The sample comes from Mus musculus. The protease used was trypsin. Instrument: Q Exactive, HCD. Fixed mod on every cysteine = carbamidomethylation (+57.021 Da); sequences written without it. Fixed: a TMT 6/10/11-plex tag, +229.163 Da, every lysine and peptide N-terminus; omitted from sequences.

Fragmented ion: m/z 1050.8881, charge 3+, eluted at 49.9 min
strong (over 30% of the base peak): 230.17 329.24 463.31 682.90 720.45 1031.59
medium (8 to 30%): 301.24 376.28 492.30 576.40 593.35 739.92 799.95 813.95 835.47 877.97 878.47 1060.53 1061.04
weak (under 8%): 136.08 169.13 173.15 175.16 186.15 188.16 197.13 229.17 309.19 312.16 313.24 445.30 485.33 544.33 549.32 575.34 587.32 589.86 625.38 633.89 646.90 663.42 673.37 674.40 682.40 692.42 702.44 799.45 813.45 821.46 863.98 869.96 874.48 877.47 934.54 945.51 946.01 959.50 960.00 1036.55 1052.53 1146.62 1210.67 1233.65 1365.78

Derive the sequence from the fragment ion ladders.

With a charge of 3+, the precursor at m/z 1050.8881 amounts to 3149.642 Da as a neutral molecule.

y series, C-terminal end first, starting from the mass of water plus a proton (19.018):
y1 376.28: +357.26 = K(+229.16)
y2 463.31: +87.03 = S
y3 576.40: +113.09 = L/I
y4 663.42: +87.02 = S
y5 720.45: +57.03 = G
y6 835.47: +115.02 = D
y7 934.54: +99.07 = V
y8 1031.59: +97.05 = P
y9 1146.62: +115.03 = D
y10 1233.65: +87.03 = S
Whole peptide (MH+) minus the last y ion: 1917.00 = an open gap

Start at 1.007 (a proton) and follow the b series from the N-terminus:
b1 329.24: +328.23 = V with the terminal +229.16
b2 492.30: +163.06 = Y
b3 593.35: +101.05 = T
b4 692.42: +99.07 = V
b5 821.46: +129.04 = E

Across the two ladders, b 821.46 to the complement of y 1233.65: 1096.55 = an open gap

Sequence with mass gaps: VYTVE<gap 1096.55>SDPVDGSLSK. Mass does not tell L from I, so L stands for either.

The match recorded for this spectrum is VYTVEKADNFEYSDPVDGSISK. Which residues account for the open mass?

Gap 1096.55 -> K(+229.16)ADNFEY (1096.539)
Total: 3149.638 Da calculated, 3149.642 Da from the precursor.

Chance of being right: 99%
Fragment annotation: 376.28 y1, 463.31 y2, 576.40 y3, 663.42 y4, 720.45 y5, 835.47 y6, 934.54 y7, 1031.59 y8, 1146.62 y9, 1233.65 y10, 329.24 b1, 492.30 b2, 593.35 b3, 692.42 b4, 821.46 b5, 589.86 b6²⁺, 625.38 b7²⁺, 682.90 b8²⁺, 739.92 b9²⁺, 813.45 b10²⁺, 877.97 b11²⁺, 959.50 b12²⁺, 1060.53 b14²⁺, 445.30 y2-H2O, 702.44 y5-H2O, 575.34 b3-H2O, 674.40 b4-H2O, 301.24 a1, 169.13 internal PV-CO, 197.13 internal PV, 312.16 internal DPV, 544.33 internal KAD, 673.37 internal EKAD, 136.08 imm Y, 230.17 tag ion, 813.95 b10²⁺ iso1, 878.47 b11²⁺ iso1, 960.00 b12²⁺ iso1, 1061.04 b14²⁺ iso1